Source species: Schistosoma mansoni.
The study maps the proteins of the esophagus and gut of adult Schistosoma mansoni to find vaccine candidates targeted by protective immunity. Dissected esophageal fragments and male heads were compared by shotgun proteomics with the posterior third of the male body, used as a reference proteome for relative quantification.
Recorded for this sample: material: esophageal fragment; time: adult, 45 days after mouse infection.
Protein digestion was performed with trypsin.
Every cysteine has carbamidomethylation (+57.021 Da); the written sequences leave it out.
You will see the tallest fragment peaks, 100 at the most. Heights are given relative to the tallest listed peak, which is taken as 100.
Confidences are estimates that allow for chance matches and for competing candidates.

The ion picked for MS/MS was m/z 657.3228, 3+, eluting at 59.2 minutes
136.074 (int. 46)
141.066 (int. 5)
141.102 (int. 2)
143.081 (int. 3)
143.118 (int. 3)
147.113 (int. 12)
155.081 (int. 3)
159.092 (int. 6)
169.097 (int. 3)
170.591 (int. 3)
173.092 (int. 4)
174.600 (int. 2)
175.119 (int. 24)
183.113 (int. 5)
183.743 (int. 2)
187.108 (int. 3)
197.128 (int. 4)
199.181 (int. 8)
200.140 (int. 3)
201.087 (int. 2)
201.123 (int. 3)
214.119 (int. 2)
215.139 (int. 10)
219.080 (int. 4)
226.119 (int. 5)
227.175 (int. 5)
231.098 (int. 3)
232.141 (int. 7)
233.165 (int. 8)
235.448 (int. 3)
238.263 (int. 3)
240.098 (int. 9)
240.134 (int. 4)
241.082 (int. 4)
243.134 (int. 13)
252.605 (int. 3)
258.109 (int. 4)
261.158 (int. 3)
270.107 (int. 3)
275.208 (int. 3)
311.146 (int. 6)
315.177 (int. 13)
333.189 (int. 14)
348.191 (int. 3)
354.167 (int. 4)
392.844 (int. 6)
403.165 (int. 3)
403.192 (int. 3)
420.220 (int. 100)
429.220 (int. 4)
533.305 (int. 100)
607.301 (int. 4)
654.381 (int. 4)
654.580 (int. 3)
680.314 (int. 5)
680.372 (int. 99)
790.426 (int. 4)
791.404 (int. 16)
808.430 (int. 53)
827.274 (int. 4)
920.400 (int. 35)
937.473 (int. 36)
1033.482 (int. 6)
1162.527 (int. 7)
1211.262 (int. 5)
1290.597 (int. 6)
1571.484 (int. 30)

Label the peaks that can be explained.
* 175.119 = y1 +R
* 232.141 = y2 +G
* 333.189 = y3 +T
* 420.220 = y4 +S
* 533.305 = y5 +I
* 680.372 = y6 +F
* 808.430 = y7 +Q
* 937.473 = y8 +E
* 920.400 = b8
* 1033.482 = b9 +L
* 1162.527 = b10 +E
* 1290.597 = b11 +Q
* 315.177 = y3-H2O
* 403.192 = y4-NH3
* 790.426 = y7-H2O
* 791.404 = y7-NH3
* 183.113 = internal-IS-H2O
* 201.123 = internal-IS
* 215.139 = internal-EL-CO
* 219.080 = internal-MS
* 231.098 = internal-TE
* 233.165 = internal-FI-CO
* 240.098 = internal-EQ-H2O
* 243.134 = internal-EL
* 258.109 = internal-EQ
* 261.158 = internal-FI
* 348.191 = internal-FIS

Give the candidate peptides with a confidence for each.
VKDMSTEELEQFISTGR 99%